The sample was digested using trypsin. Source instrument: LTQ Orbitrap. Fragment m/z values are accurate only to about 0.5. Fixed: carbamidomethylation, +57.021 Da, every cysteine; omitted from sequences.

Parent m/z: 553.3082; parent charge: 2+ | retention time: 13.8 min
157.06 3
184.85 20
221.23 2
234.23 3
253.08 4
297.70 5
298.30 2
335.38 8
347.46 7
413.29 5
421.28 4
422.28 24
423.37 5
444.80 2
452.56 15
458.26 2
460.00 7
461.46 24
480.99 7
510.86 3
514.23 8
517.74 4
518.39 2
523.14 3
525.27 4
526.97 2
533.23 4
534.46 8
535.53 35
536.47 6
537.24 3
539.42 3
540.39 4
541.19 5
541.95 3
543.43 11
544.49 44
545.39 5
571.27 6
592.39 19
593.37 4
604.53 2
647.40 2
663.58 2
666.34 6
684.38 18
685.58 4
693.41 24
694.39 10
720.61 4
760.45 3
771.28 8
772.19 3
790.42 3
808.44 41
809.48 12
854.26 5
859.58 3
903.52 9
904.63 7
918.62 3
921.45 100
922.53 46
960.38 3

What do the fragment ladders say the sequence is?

The precursor m/z of 553.3082 at charge 2+ translates to a neutral mass of 1104.602 Da.

Take water plus a proton (19.018) as the start and read the y series from the C-terminus:
y2 234.23: +215.21 = perhaps K/Q + S, or N + T (order unknown)
y3 335.38: +101.15 = T
y4 422.28: +86.90 = S
y5 535.53: +113.25 = L/I
y6 592.39: +56.86 = G
y7 693.41: +101.02 = T
y8 808.44: +115.03 = D
y9 921.45: +113.01 = L/I
Final y -> MH+: 184.16 = perhaps A + L/I, or P + S (order unknown)

b ladder, read from the N-terminal end, beginning with a proton (1.007):
b 298.30: +297.29 = perhaps C(+57.02) + H (order unknown)
b 413.29: +114.99 = D
b 514.23: +100.94 = T
b 571.27: +57.04 = G
b 684.38: +113.11 = L/I

Result: (184.16 Da)LDTGLST(215.21 Da), incomplete where a mass is shown. L stands for leucine or isoleucine, which have the same mass.

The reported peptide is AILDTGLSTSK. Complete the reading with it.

The gap of 184.16 is AI, calculated 184.121.
The gap of 215.21 is SK, calculated 215.127.
Calculated mass 1104.603 Da; observed 1104.602 Da.

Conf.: very strong
What each peak is: 921.45 = y9+; 922.53 = y9+ isotope; 544.49 = prec-H2O++; 808.44 = y8+; 535.53 = y5+; 422.28 = y4+; 693.41 = y7+; 461.46 = y9++; 592.39 = y6+; 684.38 = b7+; 809.48 = y8+ isotope; 694.39 = y7+ isotope; 903.52 = y9-H2O+; 335.38 = y3+; 514.23 = b5+; 571.27 = b6+; 666.34 = b7-H2O+; 536.47 = y5+ isotope; 423.37 = y4+ isotope; 413.29 = b4+; 593.37 = y6+ isotope; 157.06 = a2+; 790.42 = y8-H2O+; 234.23 = y2+; 298.30 = b3+